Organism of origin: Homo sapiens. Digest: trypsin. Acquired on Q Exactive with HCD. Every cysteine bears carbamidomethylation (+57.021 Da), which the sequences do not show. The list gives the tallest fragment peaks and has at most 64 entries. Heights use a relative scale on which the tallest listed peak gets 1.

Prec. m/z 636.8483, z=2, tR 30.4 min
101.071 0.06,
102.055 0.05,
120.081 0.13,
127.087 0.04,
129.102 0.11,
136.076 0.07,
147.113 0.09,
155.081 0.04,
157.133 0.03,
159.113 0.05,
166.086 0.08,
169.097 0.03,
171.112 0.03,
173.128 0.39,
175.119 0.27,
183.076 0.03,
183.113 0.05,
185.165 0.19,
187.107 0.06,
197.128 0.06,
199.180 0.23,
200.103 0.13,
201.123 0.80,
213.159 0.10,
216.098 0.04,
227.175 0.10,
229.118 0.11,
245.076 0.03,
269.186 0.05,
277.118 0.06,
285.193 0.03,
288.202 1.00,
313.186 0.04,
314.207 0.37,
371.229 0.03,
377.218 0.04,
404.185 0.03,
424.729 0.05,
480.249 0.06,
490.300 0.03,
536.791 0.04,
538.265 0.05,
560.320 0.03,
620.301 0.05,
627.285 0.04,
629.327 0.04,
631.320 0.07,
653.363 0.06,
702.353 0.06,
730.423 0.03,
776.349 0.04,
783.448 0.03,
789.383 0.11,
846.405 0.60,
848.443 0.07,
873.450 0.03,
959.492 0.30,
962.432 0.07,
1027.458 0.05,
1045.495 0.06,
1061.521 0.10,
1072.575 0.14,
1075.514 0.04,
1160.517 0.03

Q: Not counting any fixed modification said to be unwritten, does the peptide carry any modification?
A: Negative.

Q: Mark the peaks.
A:
* 175.12 = y1
* 404.19 = y3
* 631.32 = y5
* 702.35 = y6
* 789.38 = y7
* 846.41 = y8
* 959.49 = y9
* 480.25 = y9^2+
* 1072.58 = y10
* 536.79 = y10^2+
* 201.12 = b2
* 314.21 = b3
* 183.11 = b2-H2O
* 173.13 = a2
* 171.11 = internal-IG
* 185.17 = internal-VI-CO
* 199.18 = internal-II-CO
* 213.16 = internal-VI
* 216.10 = internal-GSA
* 227.18 = internal-II
* 371.23 = internal-IIGS

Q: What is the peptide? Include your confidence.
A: TVIIGSANINDR
Assignment confidence: 99%

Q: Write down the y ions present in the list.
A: y1, y3, y5, y6, y7, y8, y9 and y10.